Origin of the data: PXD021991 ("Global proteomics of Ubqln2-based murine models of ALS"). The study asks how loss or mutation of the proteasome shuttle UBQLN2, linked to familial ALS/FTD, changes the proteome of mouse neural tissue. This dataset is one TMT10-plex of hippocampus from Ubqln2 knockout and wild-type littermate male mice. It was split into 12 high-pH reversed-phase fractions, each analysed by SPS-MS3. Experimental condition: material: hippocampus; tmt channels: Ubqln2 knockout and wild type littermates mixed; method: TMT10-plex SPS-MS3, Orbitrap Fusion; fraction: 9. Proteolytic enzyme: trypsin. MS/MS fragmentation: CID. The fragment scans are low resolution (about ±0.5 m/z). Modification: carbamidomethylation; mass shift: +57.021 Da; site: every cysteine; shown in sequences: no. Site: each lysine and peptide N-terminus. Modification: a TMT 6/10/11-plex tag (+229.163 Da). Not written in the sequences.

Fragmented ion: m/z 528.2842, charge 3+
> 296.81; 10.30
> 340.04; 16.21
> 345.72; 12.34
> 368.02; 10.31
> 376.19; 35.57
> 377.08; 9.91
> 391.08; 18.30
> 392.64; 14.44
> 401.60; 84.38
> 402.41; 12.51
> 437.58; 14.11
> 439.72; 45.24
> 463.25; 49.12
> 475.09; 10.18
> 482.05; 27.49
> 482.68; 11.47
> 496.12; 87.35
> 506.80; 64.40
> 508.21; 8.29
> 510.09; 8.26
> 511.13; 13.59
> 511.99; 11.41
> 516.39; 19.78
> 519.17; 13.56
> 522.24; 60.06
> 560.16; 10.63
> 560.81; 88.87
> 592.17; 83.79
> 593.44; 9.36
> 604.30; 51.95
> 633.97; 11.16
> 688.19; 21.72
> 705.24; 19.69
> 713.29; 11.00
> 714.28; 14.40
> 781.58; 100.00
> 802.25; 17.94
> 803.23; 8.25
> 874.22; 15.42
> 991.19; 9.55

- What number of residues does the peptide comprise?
  The peptide is 9 residues long.

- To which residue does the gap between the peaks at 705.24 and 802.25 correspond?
  The gap is 97.01, which matches proline (P), residue mass 97.05.

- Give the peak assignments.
  y3 2+: 296.81
y1: 376.19
b4 2+: 391.08
y5 2+: 401.60
b5 2+: 439.72
y2: 463.25
y6 2+: 475.09
b6 2+: 496.12
precursor-H2O 3+: 522.24
b7 2+: 560.81
y3: 592.17
b8 2+ or y8 2+: 604.30
y4: 705.24
y5: 802.25
y5 isotope: 803.23
b6: 991.19

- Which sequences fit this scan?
  M(+15.99)PCFPIESK
Confidence: 0.99